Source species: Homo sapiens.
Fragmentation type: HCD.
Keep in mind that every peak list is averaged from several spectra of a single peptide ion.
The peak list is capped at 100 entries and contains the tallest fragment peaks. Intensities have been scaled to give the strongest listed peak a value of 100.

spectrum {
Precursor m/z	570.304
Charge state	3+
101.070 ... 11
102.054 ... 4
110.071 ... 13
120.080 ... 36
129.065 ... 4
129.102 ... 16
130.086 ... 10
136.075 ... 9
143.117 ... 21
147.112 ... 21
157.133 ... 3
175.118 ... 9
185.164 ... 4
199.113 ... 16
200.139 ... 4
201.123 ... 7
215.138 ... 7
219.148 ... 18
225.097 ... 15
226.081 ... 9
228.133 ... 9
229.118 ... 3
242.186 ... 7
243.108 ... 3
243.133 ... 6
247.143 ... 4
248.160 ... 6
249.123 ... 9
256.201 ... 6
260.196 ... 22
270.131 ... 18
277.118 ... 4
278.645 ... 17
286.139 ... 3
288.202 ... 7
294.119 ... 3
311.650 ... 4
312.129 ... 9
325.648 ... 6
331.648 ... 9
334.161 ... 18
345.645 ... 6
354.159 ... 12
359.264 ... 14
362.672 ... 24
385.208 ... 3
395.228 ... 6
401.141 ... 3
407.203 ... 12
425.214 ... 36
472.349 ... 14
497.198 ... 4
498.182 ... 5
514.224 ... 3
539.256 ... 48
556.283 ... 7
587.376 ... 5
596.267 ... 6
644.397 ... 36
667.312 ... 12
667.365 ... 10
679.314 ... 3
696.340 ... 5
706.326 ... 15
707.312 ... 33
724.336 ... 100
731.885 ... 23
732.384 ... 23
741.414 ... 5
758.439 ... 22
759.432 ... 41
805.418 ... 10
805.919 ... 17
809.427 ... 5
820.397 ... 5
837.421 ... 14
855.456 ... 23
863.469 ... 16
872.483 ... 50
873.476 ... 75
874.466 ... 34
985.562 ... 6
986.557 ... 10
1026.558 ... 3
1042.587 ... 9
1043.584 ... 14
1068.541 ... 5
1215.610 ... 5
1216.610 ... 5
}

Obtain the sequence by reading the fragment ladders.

The precursor ion at m/z 570.304 carries charge 3+, so its neutral mass is 1707.890 Da.

We read the y series from the C-terminus, starting from water plus a proton (19.018):
y1 147.112: +128.094 = K
y2 260.196: +113.084 = L/I
y3 359.264: +99.068 = V
y4 472.349: +113.085 = L/I
y5 587.376: +115.027 = D
y6 644.397: +57.021 = G
y7 758.439: +114.042 = N
y8 872.483: +114.044 = N
y9 985.562: +113.079 = L/I
y10 1042.587: +57.025 = G
Spacing between the final y ion and MH+: 666.31 = a stretch that the mass alone does not identify

b series (read from the N-terminus; start 1.007, a proton):
b2 225.097: +224.090 = a gap that could be H + S
b3 312.129: +87.032 = S
b4 425.214: +113.085 = L/I
b5 539.256: +114.042 = N
b6 667.312: +128.056 = Q
b7 724.336: +57.024 = G
b8 837.421: +113.085 = L/I

What the steps support is [224.090 Da]SLNQGLNNGDLVLK; they leave the rest open. Leu and Ile weigh the same, so both are written L.

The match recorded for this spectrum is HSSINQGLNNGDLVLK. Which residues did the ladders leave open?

224.090 Da is HS, whose residues add up to 224.091.
Total: 1707.890 Da calculated, 1707.890 Da from the precursor.

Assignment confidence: 99%
Identified fragments: [(101.070, "Q immonium"), (110.071, "H immonium"), (129.102, "y1-H2O"), (130.086, "y1-NH3"), (147.112, "y1"), (200.139, "int(IN-CO)"), (201.123, "int(SI)"), (225.097, "b2"), (228.133, "int(IN)"), (229.118, "int(DL)"), (242.186, "y2-H2O"), (243.108, "int(NQ)"), (260.196, "y2"), (270.131, "b5++"), (286.139, "int(GDL)"), (294.119, "b3-H2O"), (312.129, "b3"), (325.648, "b6-NH3++"), (334.161, "b6++"), (354.159, "b7-NH3++"), (359.264, "y3"), (362.672, "b7++"), (385.208, "int(GDLV)"), (401.141, "int(NNGD)"), (407.203, "b4-H2O"), (425.214, "b4"), (472.349, "y4"), (539.256, "b5"), (587.376, "y5"), (644.397, "y6"), (667.312, "b6"), (696.340, "a7"), (706.326, "b7-H2O"), (707.312, "b7-NH3"), (724.336, "b7"), (741.414, "y7-NH3"), (758.439, "y7"), (809.427, "a8"), (820.397, "b8-NH3"), (837.421, "b8"), (855.456, "y8-NH3"), (872.483, "y8"), (985.562, "y9"), (1042.587, "y10")]